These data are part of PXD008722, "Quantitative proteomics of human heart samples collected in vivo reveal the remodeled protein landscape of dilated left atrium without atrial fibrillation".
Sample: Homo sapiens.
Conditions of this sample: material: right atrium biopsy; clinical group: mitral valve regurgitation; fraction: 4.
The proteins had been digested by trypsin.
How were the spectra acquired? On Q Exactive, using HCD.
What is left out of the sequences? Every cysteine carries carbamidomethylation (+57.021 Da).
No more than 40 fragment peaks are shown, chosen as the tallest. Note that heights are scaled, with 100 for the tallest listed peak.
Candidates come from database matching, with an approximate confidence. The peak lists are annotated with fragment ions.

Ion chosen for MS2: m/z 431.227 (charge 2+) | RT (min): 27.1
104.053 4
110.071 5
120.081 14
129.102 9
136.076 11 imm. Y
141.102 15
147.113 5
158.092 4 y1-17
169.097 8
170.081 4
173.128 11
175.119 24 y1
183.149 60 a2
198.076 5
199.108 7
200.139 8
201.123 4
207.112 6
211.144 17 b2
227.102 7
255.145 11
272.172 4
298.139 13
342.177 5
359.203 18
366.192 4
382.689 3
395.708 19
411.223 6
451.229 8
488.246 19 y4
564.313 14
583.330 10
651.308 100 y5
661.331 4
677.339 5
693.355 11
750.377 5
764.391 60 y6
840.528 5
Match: PLYPSER
Match confidence: 70%
Could also be: anything else, probability 30%
Precursor neutral mass: 860.439 Da